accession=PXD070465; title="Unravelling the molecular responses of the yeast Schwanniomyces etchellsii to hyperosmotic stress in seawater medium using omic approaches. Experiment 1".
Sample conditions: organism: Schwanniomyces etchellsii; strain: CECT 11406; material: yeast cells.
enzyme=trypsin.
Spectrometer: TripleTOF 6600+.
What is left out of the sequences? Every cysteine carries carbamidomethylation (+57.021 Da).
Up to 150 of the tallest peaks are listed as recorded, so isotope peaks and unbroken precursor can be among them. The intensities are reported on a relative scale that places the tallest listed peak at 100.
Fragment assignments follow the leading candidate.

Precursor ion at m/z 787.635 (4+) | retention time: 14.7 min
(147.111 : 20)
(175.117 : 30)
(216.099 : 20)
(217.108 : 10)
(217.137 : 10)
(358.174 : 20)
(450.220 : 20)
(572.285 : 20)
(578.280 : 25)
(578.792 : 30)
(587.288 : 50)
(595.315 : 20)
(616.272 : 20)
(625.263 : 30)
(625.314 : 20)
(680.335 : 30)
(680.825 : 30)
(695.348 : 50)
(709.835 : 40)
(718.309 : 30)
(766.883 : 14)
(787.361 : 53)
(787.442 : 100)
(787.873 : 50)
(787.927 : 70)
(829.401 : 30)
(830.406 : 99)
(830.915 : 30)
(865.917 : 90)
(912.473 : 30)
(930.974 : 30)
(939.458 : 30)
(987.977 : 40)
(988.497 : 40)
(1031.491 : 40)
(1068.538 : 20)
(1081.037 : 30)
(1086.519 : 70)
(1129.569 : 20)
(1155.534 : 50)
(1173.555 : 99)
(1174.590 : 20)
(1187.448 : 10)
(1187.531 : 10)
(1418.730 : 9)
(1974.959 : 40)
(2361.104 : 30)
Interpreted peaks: y1 +R (175.117), y14²⁺ (680.335), y18²⁺ (830.406), y19²⁺ +A (865.917), y20²⁺ +F (939.458), y21 +P (1974.959), y21²⁺ (987.977), y22²⁺ +S (1031.491), y23²⁺ +V (1081.037), b6 (718.309), b10 (1086.519), b11 +S (1173.555), b11²⁺ (587.288), b10-H2O (1068.538), b11-H2O (1155.534), b11-H2O²⁺ (578.280), y18²⁺ M+1 (830.915)
Sequence: VETHNHPTAVSPFAGAATGSGGEIRDEGAVGR, strong, 90%
Chemical formula: C132H207N43O47; Calculated mass: 3146.5130 Da; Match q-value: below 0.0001; Measured neutral mass: 3146.511 Da; Residues the ladder does not order: V1-H6, P7-A9, G15-T18, G19-G31